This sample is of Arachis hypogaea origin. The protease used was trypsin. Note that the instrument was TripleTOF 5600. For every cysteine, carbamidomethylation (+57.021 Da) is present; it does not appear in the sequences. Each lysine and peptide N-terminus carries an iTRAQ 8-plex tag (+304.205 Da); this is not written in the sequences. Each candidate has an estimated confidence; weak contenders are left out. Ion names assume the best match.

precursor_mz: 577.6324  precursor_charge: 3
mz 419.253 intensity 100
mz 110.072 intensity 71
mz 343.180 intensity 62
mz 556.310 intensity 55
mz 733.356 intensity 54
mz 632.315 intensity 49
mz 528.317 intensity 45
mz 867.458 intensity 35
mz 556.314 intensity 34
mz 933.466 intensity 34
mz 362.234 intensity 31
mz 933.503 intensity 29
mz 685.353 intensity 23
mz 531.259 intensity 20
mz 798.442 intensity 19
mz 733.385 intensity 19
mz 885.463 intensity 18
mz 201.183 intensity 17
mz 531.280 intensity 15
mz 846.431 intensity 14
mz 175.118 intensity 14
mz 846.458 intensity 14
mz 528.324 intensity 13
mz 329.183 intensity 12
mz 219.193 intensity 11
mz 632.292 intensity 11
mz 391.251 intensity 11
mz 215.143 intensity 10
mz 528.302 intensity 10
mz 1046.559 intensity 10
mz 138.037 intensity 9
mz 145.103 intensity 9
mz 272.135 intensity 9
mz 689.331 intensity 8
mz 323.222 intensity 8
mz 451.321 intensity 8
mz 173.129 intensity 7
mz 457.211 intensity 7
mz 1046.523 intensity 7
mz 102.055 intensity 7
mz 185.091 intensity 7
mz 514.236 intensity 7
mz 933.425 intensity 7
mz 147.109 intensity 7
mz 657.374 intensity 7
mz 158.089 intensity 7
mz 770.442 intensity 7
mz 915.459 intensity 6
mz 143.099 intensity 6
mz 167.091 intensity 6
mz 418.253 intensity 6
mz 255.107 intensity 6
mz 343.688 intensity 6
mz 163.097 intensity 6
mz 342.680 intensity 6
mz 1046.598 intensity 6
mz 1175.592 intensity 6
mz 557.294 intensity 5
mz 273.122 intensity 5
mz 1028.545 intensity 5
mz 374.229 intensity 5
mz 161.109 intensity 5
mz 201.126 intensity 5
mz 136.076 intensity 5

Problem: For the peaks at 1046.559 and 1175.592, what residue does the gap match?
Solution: Difference 129.033, in line with glutamate (E) (residue mass 129.043).

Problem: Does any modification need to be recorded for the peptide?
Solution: No modification to report.

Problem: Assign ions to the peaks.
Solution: y1 +R at 175.118; y6 at 531.259; y7 +T at 632.315; y8 +T at 733.356; y9 +L at 846.431; y10 +S at 933.466; y11 +L at 1046.559; y12 +E at 1175.592; b1 +G at 362.234; b2 +G at 419.253; b3 +H at 556.314; b4 +E at 685.353; b4^2 at 343.180; b5 +L at 798.442; b6 +S at 885.463; y1-NH3 at 158.089; y3-NH3 at 272.135; y5-NH3 at 457.211; y6-NH3 at 514.236; y10-H2O at 915.459; y11-H2O at 1028.545; b6-H2O at 867.458; a2 at 391.251; a3 at 528.317; a5 at 770.442; internal LS-CO at 173.129; internal LS at 201.126; internal TGN-H2O at 255.107; internal TGN at 273.122; Imm-E at 102.055; Imm-H at 110.072; b4^2+i at 343.688

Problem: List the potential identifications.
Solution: GGHELSLTTGNAGGR (confidence 99%)

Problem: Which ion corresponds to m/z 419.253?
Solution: The peak at m/z 419.253 is assigned to b2, which represents the first 2 residues (GG), charge 1+.

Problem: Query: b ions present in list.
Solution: b1, b2, b3, b4, b5 and b6.

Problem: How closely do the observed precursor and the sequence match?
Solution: Taking 577.6411 as the calculated m/z, the error equals -15.0 ppm.